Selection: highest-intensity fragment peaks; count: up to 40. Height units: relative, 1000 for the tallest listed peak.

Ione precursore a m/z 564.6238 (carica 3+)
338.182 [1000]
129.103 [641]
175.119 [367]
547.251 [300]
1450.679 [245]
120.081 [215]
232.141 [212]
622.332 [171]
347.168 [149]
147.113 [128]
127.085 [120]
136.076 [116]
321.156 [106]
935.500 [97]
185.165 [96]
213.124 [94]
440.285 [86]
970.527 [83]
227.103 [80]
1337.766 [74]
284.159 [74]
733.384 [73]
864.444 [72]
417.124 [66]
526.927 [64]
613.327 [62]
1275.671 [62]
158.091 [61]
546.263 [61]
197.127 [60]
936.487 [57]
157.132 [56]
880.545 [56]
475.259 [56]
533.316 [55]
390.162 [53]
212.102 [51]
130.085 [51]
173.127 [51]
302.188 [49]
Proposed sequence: LKADDDVAEIFKN[+0.9840]GR
Probability: 99%
Modified residues: deamidation on N13
Elemental formula: C73H118N20O26
Monoisotopic mass: 1690.8526 Da
Mass error: -1.8 ppm
Cleavages seen: 8 of 14
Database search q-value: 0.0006
Neutral mass: 1690.850 Da
Order not fixed by the main ion series: A3-V7, A8-I10
Marked peaks:
mz,ion
175.119,y1
1450.679,y13
120.081,immonium F
232.141,y2
622.332,y5
347.168,y3
935.500,y8
417.124,internal ADDD
526.927,y14³⁺
158.091,y1-NH3
475.259,y4

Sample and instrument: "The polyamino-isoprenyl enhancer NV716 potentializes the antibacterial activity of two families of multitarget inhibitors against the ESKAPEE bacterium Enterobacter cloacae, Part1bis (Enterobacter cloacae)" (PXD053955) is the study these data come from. Organism of origin: Enterobacter cloacae. Recorded for this sample: strain: ATCC 23355; material: cell lysate; extract: streptavidin enrichment of click-labelled proteins. enzyme=trypsin. Measured on Q Exactive Plus. Fragment peaks have been charge-reduced to 1+ wherever their charge could be determined.